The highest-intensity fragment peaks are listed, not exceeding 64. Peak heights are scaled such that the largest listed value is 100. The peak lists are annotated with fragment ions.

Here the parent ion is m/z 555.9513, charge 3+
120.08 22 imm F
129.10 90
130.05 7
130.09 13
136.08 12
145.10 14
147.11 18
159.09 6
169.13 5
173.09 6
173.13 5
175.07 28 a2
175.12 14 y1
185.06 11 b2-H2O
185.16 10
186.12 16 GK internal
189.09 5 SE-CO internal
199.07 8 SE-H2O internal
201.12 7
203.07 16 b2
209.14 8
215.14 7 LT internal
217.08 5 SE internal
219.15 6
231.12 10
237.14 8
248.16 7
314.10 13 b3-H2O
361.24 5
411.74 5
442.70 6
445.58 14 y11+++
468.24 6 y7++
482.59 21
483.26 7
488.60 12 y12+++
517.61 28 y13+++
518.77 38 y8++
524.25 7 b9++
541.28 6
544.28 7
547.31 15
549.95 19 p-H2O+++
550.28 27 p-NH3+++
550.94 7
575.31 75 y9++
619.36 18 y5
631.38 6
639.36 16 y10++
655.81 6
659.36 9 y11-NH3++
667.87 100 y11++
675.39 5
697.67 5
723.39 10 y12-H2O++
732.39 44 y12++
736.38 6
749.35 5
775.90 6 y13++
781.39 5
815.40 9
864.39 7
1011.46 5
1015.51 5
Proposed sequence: DSEGKLTC(+57.02)RPIFSR 0.99
Calculated mass: 1664.8304 Da
Intensity explained: 61%
Cleavages seen: 9 of 13
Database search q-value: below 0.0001
Taxon: Nasonia vitripennis
Observed mass: 1664.832 Da
Stretches of unproven order: C8-R9, P10-S13

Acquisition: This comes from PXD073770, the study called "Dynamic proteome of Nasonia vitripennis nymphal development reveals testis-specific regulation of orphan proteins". Organism(s): Nasonia vitripennis. Protein digestion was performed with trypsin. MS instrument: Q Exactive HF.